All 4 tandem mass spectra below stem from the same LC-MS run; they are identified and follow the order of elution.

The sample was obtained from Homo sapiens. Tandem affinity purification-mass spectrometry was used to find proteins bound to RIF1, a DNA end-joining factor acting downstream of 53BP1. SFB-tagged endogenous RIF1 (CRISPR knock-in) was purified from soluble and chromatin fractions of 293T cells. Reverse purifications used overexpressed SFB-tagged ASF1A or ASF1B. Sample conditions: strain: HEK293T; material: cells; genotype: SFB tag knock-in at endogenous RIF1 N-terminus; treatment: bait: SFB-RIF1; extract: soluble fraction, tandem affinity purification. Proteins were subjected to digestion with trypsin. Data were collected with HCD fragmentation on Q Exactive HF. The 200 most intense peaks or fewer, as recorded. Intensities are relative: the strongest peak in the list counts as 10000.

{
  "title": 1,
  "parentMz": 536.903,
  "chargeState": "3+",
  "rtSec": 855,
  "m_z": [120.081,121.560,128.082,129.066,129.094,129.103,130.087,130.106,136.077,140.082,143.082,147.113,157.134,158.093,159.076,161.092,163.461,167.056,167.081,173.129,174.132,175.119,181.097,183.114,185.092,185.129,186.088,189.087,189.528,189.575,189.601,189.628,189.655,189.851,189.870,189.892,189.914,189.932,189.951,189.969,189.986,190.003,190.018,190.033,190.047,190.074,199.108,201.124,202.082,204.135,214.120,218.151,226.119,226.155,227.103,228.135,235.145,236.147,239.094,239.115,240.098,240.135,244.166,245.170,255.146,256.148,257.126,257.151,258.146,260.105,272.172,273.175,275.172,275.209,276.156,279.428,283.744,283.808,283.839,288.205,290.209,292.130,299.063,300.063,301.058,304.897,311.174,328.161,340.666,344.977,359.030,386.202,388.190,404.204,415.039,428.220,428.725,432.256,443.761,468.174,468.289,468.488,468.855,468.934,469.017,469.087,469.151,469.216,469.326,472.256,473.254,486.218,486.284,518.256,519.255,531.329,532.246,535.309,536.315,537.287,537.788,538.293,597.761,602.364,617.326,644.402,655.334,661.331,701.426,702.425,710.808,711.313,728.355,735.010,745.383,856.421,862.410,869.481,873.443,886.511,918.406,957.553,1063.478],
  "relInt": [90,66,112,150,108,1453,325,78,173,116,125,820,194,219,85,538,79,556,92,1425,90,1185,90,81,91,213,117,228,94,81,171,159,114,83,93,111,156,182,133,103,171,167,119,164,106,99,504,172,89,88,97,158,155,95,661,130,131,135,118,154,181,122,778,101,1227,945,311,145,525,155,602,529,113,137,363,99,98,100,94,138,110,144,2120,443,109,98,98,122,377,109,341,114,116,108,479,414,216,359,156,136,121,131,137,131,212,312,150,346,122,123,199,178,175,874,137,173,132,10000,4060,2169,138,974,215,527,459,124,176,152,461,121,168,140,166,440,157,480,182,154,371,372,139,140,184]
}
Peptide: TSPEMSNSNNDERK
Confidence: 85%
Not ruled out: n/a
Molecular formula: C61H101N21O28S; Matched intensity: 11%; From protein: Telomere-associated protein RIF1 (RIF1, Q5UIP0); Location: 1161-1174; Neutral mass: 1607.687 Da
Interpreted peaks: y_1 +K = 147.113 | y_3 +ER = 432.256 | y_5 +ND = 661.331 | y_6^2 +N = 388.190 | y_7 +S = 862.410 | y_9 +SN = 1063.478 | y_9^2 = 532.246 | y_10^2 +M = 597.761 | y_12^2 +PE = 710.808 | b_2 +TS = 189.087 | y_1-H2O = 129.103 | y_1-NH3 = 130.087 | a_2 = 161.092 | a_3 = 258.146 | y_1-H2O 13C = 130.106 | y_12^2 13C = 711.313

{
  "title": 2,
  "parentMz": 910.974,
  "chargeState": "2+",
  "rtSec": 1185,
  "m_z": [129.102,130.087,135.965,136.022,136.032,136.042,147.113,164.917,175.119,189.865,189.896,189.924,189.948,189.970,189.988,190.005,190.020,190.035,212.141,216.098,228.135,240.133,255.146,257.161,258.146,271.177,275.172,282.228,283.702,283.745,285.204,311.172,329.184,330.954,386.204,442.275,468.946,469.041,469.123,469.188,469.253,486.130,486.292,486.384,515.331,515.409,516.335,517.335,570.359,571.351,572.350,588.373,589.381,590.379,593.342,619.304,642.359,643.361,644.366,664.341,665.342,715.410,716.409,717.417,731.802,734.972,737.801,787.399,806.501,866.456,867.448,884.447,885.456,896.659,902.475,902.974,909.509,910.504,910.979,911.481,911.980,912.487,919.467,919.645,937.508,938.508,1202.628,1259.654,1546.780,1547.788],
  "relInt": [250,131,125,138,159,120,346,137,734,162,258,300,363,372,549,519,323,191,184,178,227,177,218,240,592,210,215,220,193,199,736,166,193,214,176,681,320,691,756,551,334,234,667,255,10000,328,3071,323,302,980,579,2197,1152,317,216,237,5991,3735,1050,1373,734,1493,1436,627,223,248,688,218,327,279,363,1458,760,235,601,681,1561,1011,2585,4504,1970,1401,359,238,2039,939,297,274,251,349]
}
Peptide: RKPPAMGQAPPATNEQK
Confidence: 90%
Not ruled out: n/a
Molecular formula: C77H129N25O24S; Matched intensity: 31%; From protein: Serine/threonine-protein kinase tousled-like 2 (TLK2, Q86UE8); Location: 345-361; Neutral mass: 1819.933 Da
Interpreted peaks: y_1 +K = 147.113 | y_2 +Q = 275.172 | y_5 +TNE = 619.304 | y_7 +PA = 787.399 | y_8 +P = 884.447 | b_2 +RK = 285.204 | b_8 = 866.456 | b_9 +A = 937.508 | b_9^2 = 469.253 | b_12 +PPA = 1202.628 | b_15 +TNE = 1546.780 | y_1-H2O = 129.102 | y_1-NH3 = 130.087 | y_2-H2O = 257.161 | y_2-NH3 = 258.146 | y_3-H2O = 386.204 | a_9 = 909.509 | prec-NH3^2 = 902.475 | prec^2 = 910.979 | y_8 13C = 885.456 | prec-NH3^2 13C = 902.974 | prec^2 13C = 911.481 | prec^2 13C2 = 911.980 | prec^2 13C3 = 912.487 | b_9 13C = 938.508 | b_15 13C = 1547.788

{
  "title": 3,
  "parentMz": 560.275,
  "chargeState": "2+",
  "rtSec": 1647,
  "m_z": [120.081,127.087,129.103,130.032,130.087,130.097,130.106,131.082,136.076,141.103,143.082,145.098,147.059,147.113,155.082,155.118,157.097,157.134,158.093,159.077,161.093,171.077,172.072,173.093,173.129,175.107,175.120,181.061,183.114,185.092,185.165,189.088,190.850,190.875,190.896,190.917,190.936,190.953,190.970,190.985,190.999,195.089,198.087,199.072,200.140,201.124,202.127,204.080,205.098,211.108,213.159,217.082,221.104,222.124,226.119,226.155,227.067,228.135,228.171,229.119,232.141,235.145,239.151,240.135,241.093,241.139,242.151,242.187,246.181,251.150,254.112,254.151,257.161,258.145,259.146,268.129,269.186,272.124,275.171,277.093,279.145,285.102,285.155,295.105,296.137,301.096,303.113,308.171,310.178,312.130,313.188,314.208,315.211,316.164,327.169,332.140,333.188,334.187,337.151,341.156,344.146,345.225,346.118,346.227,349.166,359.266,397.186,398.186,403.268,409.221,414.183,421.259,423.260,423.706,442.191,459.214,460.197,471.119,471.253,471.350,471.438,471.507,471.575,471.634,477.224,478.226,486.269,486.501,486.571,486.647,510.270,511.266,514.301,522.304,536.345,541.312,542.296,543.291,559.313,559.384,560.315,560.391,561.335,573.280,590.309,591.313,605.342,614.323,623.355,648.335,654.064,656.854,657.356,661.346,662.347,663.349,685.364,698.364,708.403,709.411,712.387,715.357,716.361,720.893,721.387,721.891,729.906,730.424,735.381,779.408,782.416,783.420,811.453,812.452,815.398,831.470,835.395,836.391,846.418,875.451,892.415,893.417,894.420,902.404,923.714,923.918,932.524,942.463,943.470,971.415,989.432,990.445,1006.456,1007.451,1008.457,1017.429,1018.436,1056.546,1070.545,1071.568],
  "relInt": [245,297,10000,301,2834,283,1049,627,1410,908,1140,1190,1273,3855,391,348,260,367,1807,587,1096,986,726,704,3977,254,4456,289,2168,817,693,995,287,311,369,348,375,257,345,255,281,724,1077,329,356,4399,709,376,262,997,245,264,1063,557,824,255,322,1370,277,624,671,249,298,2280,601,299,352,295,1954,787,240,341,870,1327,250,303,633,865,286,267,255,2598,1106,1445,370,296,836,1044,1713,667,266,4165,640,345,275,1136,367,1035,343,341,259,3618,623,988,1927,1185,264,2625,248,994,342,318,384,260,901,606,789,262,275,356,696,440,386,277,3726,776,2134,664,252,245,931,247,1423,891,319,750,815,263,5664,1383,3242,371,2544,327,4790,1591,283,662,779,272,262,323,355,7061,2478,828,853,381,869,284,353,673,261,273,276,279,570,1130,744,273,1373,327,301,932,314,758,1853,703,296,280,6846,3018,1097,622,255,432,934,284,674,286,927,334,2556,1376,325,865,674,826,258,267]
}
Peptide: INGC[+71.0371]AIQC[+71.0371]R
Confidence: 90%
Not ruled out: n/a
From protein: Pyruvate carboxylase, mitochondrial (PC, P11498); Location: 369-377; Neutral mass: 1118.535 Da
Interpreted peaks: y_1 +R = 175.120 | y_2 +C[+71.0371] = 349.166 | y_3 +Q = 477.224 | y_4 +I = 590.309 | y_5 +A = 661.346 | y_6 +C[+71.0371] = 835.395 | y_7 +G = 892.415 | y_8 +N = 1006.456 | b_2 +IN = 228.135 | b_3 +G = 285.155 | y_1-NH3 = 158.093 | y_2-NH3 = 332.140 | y_3-H2O = 459.214 | y_3-NH3 = 460.197 | y_4-NH3 = 573.280 | y_8-NH3 = 989.432 | b_2-NH3 = 211.108 | b_3-NH3 = 268.129 | a_2 = 200.140 | a_3 = 257.161 | internal GC[+71.0371]A = 303.113 | internal AIQ = 313.188 | internal NGC[+71.0371] = 346.118 | y_3 13C = 478.226 | y_4 13C = 591.313 | y_5 13C = 662.347 | y_5 13C2 = 663.349 | y_6 13C = 836.391 | y_7 13C = 893.417 | y_7 13C2 = 894.420 | y_8 13C = 1007.451 | y_8 13C2 = 1008.457
Likely also present: STTTGHLIYK [z=2] - y_1 = 147.113 | b_2 = 189.088 | y_2 = 310.178 | y_3 = 423.260 | y_4 = 536.345 | y_6 = 730.424 | y_7 = 831.470 | y_8 = 932.524

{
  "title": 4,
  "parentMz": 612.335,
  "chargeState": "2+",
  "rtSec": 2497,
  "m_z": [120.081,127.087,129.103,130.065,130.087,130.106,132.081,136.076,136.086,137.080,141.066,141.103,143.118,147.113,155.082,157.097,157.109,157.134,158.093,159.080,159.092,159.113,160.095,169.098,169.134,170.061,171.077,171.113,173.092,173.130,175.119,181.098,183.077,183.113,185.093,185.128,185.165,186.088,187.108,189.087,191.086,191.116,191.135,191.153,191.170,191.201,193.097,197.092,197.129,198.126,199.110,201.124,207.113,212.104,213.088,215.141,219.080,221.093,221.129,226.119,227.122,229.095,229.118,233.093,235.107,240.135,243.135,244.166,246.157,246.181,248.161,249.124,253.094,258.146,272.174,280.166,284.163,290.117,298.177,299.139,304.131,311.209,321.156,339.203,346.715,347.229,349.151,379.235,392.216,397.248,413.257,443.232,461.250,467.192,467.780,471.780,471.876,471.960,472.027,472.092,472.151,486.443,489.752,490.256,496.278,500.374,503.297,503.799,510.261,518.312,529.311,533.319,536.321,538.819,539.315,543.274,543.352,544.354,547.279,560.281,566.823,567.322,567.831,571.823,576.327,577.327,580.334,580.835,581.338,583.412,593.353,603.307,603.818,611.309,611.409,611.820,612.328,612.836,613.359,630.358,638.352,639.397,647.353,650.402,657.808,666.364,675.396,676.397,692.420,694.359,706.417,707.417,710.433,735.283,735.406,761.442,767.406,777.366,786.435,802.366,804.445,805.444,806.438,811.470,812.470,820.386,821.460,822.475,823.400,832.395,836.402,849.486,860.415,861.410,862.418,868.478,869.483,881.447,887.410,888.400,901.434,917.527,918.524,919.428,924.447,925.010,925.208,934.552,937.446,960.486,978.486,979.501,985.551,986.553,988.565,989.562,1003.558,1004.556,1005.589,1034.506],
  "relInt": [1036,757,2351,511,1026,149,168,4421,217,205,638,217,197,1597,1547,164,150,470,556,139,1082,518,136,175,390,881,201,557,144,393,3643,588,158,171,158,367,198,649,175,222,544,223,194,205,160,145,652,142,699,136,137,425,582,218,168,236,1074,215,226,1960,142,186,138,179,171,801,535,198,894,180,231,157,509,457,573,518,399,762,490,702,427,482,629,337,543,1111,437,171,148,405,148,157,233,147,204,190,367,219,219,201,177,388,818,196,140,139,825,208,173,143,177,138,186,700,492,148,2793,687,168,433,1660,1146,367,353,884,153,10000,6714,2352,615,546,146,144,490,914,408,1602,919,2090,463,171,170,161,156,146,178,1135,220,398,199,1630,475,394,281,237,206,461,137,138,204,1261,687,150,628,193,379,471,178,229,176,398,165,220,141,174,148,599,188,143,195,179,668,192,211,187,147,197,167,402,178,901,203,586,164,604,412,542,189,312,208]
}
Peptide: M[+15.9949]AALEVYVRR
Confidence: 99%
Not ruled out: n/a
Molecular formula: C53H90N16O15S; Matched intensity: 43%; From protein: Acetyl-CoA carboxylase 1 (ACACA, Q13085); Location: 1147-1156; Neutral mass: 1222.655 Da
Interpreted peaks: y_1 +R = 175.119 | y_4 +YVR = 593.353 | y_5 +V = 692.420 | y_5^2 = 346.715 | y_6 +E = 821.460 | y_7 +L = 934.552 | y_7^2 = 467.780 | y_8 +A = 1005.589 | y_8^2 = 503.297 | y_9^2 +A = 538.819 | b_2 +M[+15.9949]A = 219.080 | b_3 +A = 290.117 | y_1-H2O = 157.109 | y_1-NH3 = 158.093 | y_3-NH3 = 413.257 | y_4-NH3 = 576.327 | y_5-NH3 = 675.396 | y_6-NH3 = 804.445 | y_7-NH3 = 917.527 | y_8-NH3 = 988.565 | b_2-CH4SO = 155.082 | b_3-CH4SO = 226.119 | b_4-CH4SO = 339.203 | b_9-CH4SO = 985.551 | a_2 = 191.086 | prec-CH4SO^2 = 580.334 | prec-NH3^2 = 603.818 | prec^2 = 612.328 | internal VYVR = 518.312 | immonium Y = 136.076 | immonium Y 13C = 137.080 | b_3-CH4SO 13C = 227.122 | y_8^2 13C = 503.799 | y_4-NH3 13C = 577.327 | prec-CH4SO^2 13C = 580.835 | prec-CH4SO^2 13C2 = 581.338 | prec^2 13C = 612.836 | y_5-NH3 13C = 676.397 | y_6-NH3 13C = 805.444 | y_7-NH3 13C = 918.524 | b_9-CH4SO 13C = 986.553 | y_8-NH3 13C = 989.562